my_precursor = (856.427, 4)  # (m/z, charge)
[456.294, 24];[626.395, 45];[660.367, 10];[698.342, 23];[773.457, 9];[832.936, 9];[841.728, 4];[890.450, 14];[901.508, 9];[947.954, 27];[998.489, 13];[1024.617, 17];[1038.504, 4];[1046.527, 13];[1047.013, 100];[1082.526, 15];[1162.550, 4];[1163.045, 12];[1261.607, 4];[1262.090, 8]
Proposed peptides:
* GKDVFIIQPTC(cam)APTN(deam)DNLMELVVMADAFRR: 0.90
Mods: carbamidomethylation on C11 and deamidation on N15; Molecular formula: C149H240N40O46S3; Theoretical neutral mass: 3421.6833 Da; Explained intensity: 66%; Cleavages seen: 10 of 29; Protein's organism: Pseudomonas putida; Measured neutral mass: 3421.679 Da; Order not shown by the fragments: G1-I6, P9-T10, N17-R30
Assigned peaks: {"660.367": "b6", "698.342": "y18+++", "773.457": "b7", "832.936": "y14++", "890.450": "y15++", "901.508": "b8", "947.954": "y16++", "998.489": "y17++", "1038.504": "y18-NH3++", "1047.013": "y18++", "1082.526": "y19++", "1162.550": "y20++", "1261.607": "y22++"}

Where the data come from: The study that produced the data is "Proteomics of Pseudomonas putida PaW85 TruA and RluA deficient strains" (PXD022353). The biological material was derived from Pseudomonas putida KT2440. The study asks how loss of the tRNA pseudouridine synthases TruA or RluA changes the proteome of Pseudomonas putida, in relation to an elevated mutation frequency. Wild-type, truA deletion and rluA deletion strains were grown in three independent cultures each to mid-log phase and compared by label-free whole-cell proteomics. Experimental condition: strain: PaW85 (KT2440 isogenic); material: whole cells; genotype: rluA deletion; medium: M9 glucose + casamino acids; time: mid-log phase. Digestion protease: trypsin. Source instrument: LTQ Orbitrap XL.